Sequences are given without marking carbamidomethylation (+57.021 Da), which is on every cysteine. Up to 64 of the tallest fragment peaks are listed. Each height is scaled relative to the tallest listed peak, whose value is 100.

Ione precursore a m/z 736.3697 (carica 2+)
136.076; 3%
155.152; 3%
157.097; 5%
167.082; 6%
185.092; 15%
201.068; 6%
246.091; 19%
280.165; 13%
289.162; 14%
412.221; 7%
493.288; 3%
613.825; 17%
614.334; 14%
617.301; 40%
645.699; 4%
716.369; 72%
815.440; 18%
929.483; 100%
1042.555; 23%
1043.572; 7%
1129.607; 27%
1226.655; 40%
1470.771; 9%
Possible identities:
1. MNPSINVVAQENR - 0.99
Modified residues: none; Error: -0.0 ppm; Share of listed intensity explained: 87%; Cleavages seen: 8 of 12; Protein match: E1 ubiquitin-activating enzyme (LOC113501820, A0A7E5WEQ8); Protein positions: 528-540; Species: Trichoplusia ni; Order not shown by the fragments: M1-N2, A9-E11, N12-R13
Fragment matches:
136.076; 3% (unknown)
155.152; 3% (unknown)
157.097; 5% (PS-CO internal)
167.082; 6% (PS-H2O internal)
185.092; 15% (PS internal)
201.068; 6% (unknown)
246.091; 19% (b2+)
280.165; 13% (unknown)
289.162; 14% (y2+)
412.221; 7% (NPSI internal)
493.288; 3% (unknown)
613.825; 17% (y11++)
614.334; 14% (unknown)
617.301; 40% (y5+)
645.699; 4% (unknown)
716.369; 72% (y6+)
815.440; 18% (y7+)
929.483; 100% (y8+)
1042.555; 23% (y9+)
1043.572; 7% (unknown)
1129.607; 27% (y10+)
1226.655; 40% (y11+)
1470.771; 9% (unknown)

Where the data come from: The study's record names Spodoptera frugiperda and Trichoplusia ni. The sample: strain: High Five; material: cells; extract: tryptic peptides, high pH reversed-phase prefractionated; method: MaxQuant Andromeda peak list, HCD FTMS. Proteolytic enzyme: trypsin. The peak lists were processed by MaxQuant, which moves fragments of known charge to their 1+ m/z.